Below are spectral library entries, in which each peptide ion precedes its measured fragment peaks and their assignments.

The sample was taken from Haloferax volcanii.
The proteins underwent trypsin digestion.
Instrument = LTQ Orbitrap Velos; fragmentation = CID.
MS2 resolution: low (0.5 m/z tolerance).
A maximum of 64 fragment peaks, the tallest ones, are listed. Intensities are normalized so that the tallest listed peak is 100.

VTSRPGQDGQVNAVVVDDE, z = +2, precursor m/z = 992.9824
m/z 1783.02 (I 36), m/z 1722.01 (I 22)
m/z 1542.81 (I 13) <y(15) isotope>, m/z 1541.90 (I 17) <y(15)>
m/z 1510.99 (I 15), m/z 1510.04 (I 78) <b(15) isotope>
m/z 1508.99 (I 83) <b(15)>, m/z 1411.04 (I 97) <b(14) isotope>
m/z 1409.88 (I 92) <b(14)>, m/z 1311.80 (I 23) <b(13) isotope>
m/z 1310.88 (I 69) <b(13)>, m/z 1240.70 (I 13) <b(12) isotope>
m/z 1239.83 (I 24) <b(12)>, m/z 1231.92 (I 35)
m/z 1225.98 (I 16), m/z 1179.57 (I 13)
m/z 1126.81 (I 63), m/z 1125.76 (I 46) <b(11)>
m/z 1083.46 (I 40), m/z 1077.18 (I 58)
m/z 1028.67 (I 21), m/z 1026.56 (I 13)
m/z 1025.75 (I 16), m/z 959.57 (I 13) <y(9)>
m/z 957.47 (I 21), m/z 954.14 (I 18)
m/z 932.13 (I 42), m/z 920.36 (I 15)
m/z 896.70 (I 13), m/z 895.08 (I 38)
m/z 867.39 (I 36), m/z 856.14 (I 24)
m/z 841.46 (I 41) <b(8)>, m/z 832.82 (I 20)
m/z 828.59 (I 15), m/z 804.81 (I 71) <b(16)^2>
m/z 796.01 (I 31), m/z 790.51 (I 13)
m/z 760.01 (I 25), m/z 755.98 (I 31)
m/z 755.30 (I 100) <b(15)^2>, m/z 754.45 (I 13)
m/z 747.17 (I 34), m/z 746.14 (I 35)
m/z 745.36 (I 14), m/z 711.04 (I 13)
m/z 710.05 (I 16), m/z 706.52 (I 14)
m/z 705.61 (I 73) <b(14)^2>, m/z 696.38 (I 32)
m/z 682.53 (I 17), m/z 679.86 (I 22)
m/z 670.02 (I 19), m/z 665.33 (I 23)
m/z 661.52 (I 17), m/z 656.52 (I 27)
m/z 648.67 (I 52), m/z 642.22 (I 18)
m/z 628.37 (I 13), m/z 577.26 (I 60)
m/z 576.25 (I 44) <y(5)>, m/z 477.31 (I 19) <y(4)>
m/z 444.34 (I 26) <b(4)>, m/z 441.44 (I 14)
Reliability: very strong

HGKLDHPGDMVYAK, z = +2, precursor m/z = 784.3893
m/z 1373.95 (I 51) <y(12)>, m/z 1351.81 (I 15)
m/z 1214.64 (I 19), m/z 1188.83 (I 33)
m/z 1132.63 (I 20) <y(10)>, m/z 1032.60 (I 14)
m/z 1018.64 (I 28) <y(9) isotope>, m/z 1017.73 (I 61) <y(9)>
m/z 1000.61 (I 17), m/z 999.55 (I 30)
m/z 963.15 (I 30), m/z 957.62 (I 15) <b(9)>
m/z 923.32 (I 56), m/z 881.58 (I 29) <y(8) isotope>
m/z 880.63 (I 100) <y(8)>, m/z 878.59 (I 29)
m/z 841.01 (I 34), m/z 820.48 (I 15)
m/z 813.38 (I 17), m/z 803.76 (I 14)
m/z 754.72 (I 23), m/z 752.79 (I 48)
m/z 745.79 (I 27), m/z 744.89 (I 37)
m/z 743.93 (I 17), m/z 739.99 (I 38)
m/z 735.44 (I 18), m/z 731.33 (I 21)
m/z 726.86 (I 21), m/z 724.79 (I 38)
m/z 717.39 (I 22), m/z 711.28 (I 27)
m/z 709.45 (I 75), m/z 699.44 (I 38)
m/z 695.03 (I 39), m/z 688.52 (I 52) <b(6)>
m/z 687.52 (I 48) <y(12)^2>, m/z 686.26 (I 34)
m/z 684.86 (I 27), m/z 672.99 (I 53)
m/z 670.59 (I 14) <b(6)-H2O>, m/z 660.37 (I 18)
m/z 659.28 (I 20), m/z 652.34 (I 26)
m/z 648.60 (I 32), m/z 643.01 (I 26)
m/z 642.31 (I 14), m/z 623.44 (I 20) <y(11)^2>
m/z 614.18 (I 23), m/z 611.42 (I 17) <y(5)>
m/z 600.41 (I 16), m/z 597.50 (I 37)
m/z 594.34 (I 57), m/z 586.14 (I 21)
m/z 577.35 (I 17), m/z 551.36 (I 25) <b(5)>
m/z 536.20 (I 26), m/z 533.55 (I 35) <b(5)-H2O>
m/z 500.42 (I 17), m/z 484.03 (I 13)
m/z 418.37 (I 51) <b(4)-H2O>, m/z 414.39 (I 25)
m/z 381.92 (I 21), m/z 304.05 (I 17)
Reliability: very strong

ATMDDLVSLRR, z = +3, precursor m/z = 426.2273
m/z 621.48 (I 1), m/z 608.65 (I 25)
m/z 603.59 (I 15) <y(10)^2>, m/z 597.18 (I 2)
m/z 594.25 (I 3), m/z 571.37 (I 2)
m/z 565.79 (I 2), m/z 554.86 (I 2)
m/z 553.89 (I 9), m/z 553.04 (I 100) <y(9)^2>
m/z 543.00 (I 2), m/z 535.29 (I 2)
m/z 534.11 (I 2) <b(5)>, m/z 514.31 (I 3)
m/z 497.50 (I 6), m/z 494.30 (I 3)
m/z 493.39 (I 3), m/z 491.97 (I 3)
m/z 488.46 (I 4), m/z 487.43 (I 25) <y(8)^2>
m/z 477.09 (I 2), m/z 476.41 (I 2)
m/z 464.91 (I 2), m/z 462.22 (I 3)
m/z 441.71 (I 2), m/z 429.97 (I 4)
m/z 402.22 (I 2), m/z 400.91 (I 3)
m/z 400.10 (I 5), m/z 399.37 (I 2)
m/z 395.28 (I 2), m/z 391.40 (I 2)
m/z 390.41 (I 3), m/z 389.28 (I 2)
m/z 384.88 (I 2), m/z 383.99 (I 2)
m/z 383.19 (I 2), m/z 382.40 (I 2)
m/z 381.63 (I 3), m/z 377.83 (I 3)
m/z 376.79 (I 7), m/z 374.85 (I 2)
m/z 372.34 (I 6), m/z 370.04 (I 2)
m/z 369.24 (I 3), m/z 367.52 (I 2)
m/z 366.40 (I 3), m/z 364.91 (I 6)
m/z 363.25 (I 2), m/z 357.63 (I 2)
m/z 355.87 (I 4), m/z 351.11 (I 2)
m/z 350.48 (I 3), m/z 315.65 (I 1)
m/z 308.91 (I 2), m/z 303.56 (I 2)
m/z 286.16 (I 2), m/z 283.24 (I 3)
m/z 254.13 (I 3), m/z 247.22 (I 2)
m/z 223.12 (I 2), m/z 185.11 (I 1)
m/z 173.11 (I 4) <b(2)>, m/z 145.13 (I 2)
Reliability: very strong

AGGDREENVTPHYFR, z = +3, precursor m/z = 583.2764
m/z 1029.67 (I 16) <b(10)>, m/z 928.47 (I 17) <b(9)>
m/z 852.66 (I 9), m/z 851.76 (I 36)
m/z 850.61 (I 27), m/z 830.64 (I 12) <b(8) isotope>
m/z 829.57 (I 19) <b(8)>, m/z 821.67 (I 9)
m/z 788.99 (I 11), m/z 732.06 (I 8)
m/z 721.45 (I 10), m/z 720.50 (I 48) <y(5) isotope>
m/z 719.46 (I 100) <y(5)>, m/z 716.54 (I 10) <b(7) isotope>
m/z 715.53 (I 20) <b(7)>, m/z 714.49 (I 8)
m/z 708.10 (I 9), m/z 692.00 (I 8)
m/z 684.57 (I 9), m/z 681.66 (I 25)
m/z 680.85 (I 17), m/z 676.46 (I 9)
m/z 674.95 (I 9), m/z 658.76 (I 14)
m/z 657.49 (I 18), m/z 640.54 (I 11)
m/z 622.49 (I 9) <y(4)>, m/z 600.03 (I 8)
m/z 559.27 (I 9), m/z 556.18 (I 12)
m/z 555.53 (I 12), m/z 554.45 (I 26)
m/z 552.79 (I 16), m/z 547.39 (I 7)
m/z 540.69 (I 10), m/z 534.79 (I 16)
m/z 533.97 (I 17), m/z 528.74 (I 10)
m/z 527.11 (I 9), m/z 526.46 (I 11)
m/z 525.77 (I 9), m/z 523.86 (I 13)
m/z 517.55 (I 8) <y(8)^2>, m/z 515.99 (I 15)
m/z 515.32 (I 13) <b(10)^2>, m/z 512.91 (I 8)
m/z 511.09 (I 19), m/z 506.64 (I 10)
m/z 485.41 (I 12) <y(3)>, m/z 479.96 (I 11)
m/z 474.80 (I 11), m/z 464.81 (I 11) <b(9)^2>
m/z 457.59 (I 9) <b(5)>, m/z 451.04 (I 17)
m/z 442.14 (I 10), m/z 426.50 (I 18)
m/z 415.75 (I 23), m/z 369.46 (I 12)
m/z 360.28 (I 17), m/z 346.34 (I 9)
m/z 315.27 (I 11), m/z 314.22 (I 23)
m/z 311.77 (I 10), m/z 217.20 (I 8)
Reliability: very strong